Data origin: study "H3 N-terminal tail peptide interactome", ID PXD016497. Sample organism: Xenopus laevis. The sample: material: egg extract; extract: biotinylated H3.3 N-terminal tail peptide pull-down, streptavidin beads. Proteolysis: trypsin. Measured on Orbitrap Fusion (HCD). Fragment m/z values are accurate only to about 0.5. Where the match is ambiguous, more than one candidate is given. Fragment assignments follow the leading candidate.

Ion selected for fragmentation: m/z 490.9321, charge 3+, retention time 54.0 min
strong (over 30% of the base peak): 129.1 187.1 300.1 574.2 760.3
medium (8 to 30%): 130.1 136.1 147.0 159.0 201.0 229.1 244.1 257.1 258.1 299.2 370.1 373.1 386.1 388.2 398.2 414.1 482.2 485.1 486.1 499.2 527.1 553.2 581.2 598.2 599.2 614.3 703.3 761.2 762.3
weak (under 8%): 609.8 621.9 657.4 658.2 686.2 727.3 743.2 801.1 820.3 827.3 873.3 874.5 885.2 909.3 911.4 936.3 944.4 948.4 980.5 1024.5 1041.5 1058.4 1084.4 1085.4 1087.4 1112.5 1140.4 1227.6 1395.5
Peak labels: y1 +K = 147.0, y3 +LQ = 388.2, y5 +GE = 574.2, y6 +E = 703.3, y7 +G = 760.3, y8 +L = 873.3, y9 +A = 944.4, y10 +N = 1058.4, y12^2+ +AI = 621.9, b2 +VE = 229.1, b3 +A = 300.1, b5 +IN = 527.1, b6 +A = 598.2, y1-H2O = 129.1, y2-H2O = 257.1, y2-NH3 = 258.1, y3-H2O = 370.1, y7-NH3 = 743.2, b6-NH3 = 581.2, a2 = 201.0, y4-H2O or a5 = 499.2, parent-H2O^3+ = 485.1, b6 M+1 = 599.2, y7 M+1 = 761.2, y8 M+1 = 874.5
Best candidate: VEAINALGEGELQK
Match probability: 99%
Modifications: none; Formula: C63H107N17O23; Monoisotopic mass: 1469.7726 Da; Error: +1.3 ppm; Share of listed intensity explained: 64%; Bond coverage: 10 of 13; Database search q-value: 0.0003; Order not fixed by the main ion series: V1-E2, G10-E11, L12-Q13